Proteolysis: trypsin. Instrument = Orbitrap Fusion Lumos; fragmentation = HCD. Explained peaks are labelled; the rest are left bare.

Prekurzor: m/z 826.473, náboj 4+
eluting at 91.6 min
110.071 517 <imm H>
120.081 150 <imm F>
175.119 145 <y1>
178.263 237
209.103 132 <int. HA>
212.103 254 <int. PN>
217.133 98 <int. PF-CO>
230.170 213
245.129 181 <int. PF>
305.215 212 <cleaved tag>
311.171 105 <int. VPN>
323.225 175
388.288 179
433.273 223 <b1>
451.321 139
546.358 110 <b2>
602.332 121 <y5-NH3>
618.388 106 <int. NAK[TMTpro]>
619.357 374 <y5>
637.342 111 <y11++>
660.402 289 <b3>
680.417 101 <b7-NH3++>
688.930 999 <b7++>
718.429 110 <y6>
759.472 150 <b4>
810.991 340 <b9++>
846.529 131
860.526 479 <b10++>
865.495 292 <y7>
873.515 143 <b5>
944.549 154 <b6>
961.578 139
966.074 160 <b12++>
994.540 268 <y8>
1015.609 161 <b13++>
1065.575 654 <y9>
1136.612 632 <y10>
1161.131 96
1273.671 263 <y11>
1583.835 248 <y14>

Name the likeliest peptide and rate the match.
[TMTpro]-QLNVNAK[TMTpro]PFVPNVHAAEFVPSFLR [0.99]

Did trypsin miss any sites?
None.

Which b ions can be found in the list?
b1, b2, b3, b4, b5, b6, b7, b9, b10, b12 and b13.